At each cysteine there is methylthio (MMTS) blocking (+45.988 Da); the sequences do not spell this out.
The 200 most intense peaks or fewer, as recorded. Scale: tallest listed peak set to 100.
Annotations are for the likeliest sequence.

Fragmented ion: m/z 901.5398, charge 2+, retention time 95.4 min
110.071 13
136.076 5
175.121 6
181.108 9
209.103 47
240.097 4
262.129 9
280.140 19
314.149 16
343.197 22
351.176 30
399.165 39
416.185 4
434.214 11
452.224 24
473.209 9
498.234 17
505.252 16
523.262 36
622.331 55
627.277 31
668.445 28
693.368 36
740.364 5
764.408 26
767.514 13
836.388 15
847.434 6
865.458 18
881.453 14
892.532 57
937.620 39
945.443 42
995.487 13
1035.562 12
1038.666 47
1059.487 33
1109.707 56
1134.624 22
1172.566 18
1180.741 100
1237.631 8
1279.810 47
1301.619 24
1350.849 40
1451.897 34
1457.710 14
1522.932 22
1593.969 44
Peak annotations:
m/z 110.071: immonium H
m/z 175.121: y1
m/z 181.108: a2
m/z 209.103: b2
m/z 262.129: b3-18
m/z 280.140: b3
m/z 343.197: int(ATAV)
m/z 351.176: b4
m/z 434.214: b5-18
m/z 452.224: b5
m/z 505.252: b6-18
m/z 523.262: b6
m/z 622.331: b7
m/z 668.445: y6
m/z 693.368: b8
m/z 764.408: b9
m/z 767.514: y7
m/z 847.434: b10-18
m/z 865.458: b10
m/z 892.532: prec-18^2
m/z 937.620: y9
m/z 1035.562: b12
m/z 1038.666: y10
m/z 1109.707: y11
m/z 1134.624: b13
m/z 1180.741: y12
m/z 1279.810: y13
m/z 1350.849: y14
m/z 1451.897: y15
m/z 1522.932: y16
m/z 1593.969: y17
Peptide candidates:
1. HAAATAVAATGIVPLVLAR - firm, 99%
Theoretical neutral mass: 1801.0574 Da
Precursor error: +4.2 ppm
Protein match: Large ribosomal subunit protein uL4 (POCTA_138.1.T1060141, A0A8S1Y0B0)
Residues the ladder does not order: H1-A2, G11-I12, P14-A18

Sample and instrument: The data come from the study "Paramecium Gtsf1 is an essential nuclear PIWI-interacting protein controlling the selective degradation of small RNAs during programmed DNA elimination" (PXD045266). Sampled organism(s): Paramecium triaurelia. Protease used: trypsin. The data come from LTQ Orbitrap Elite.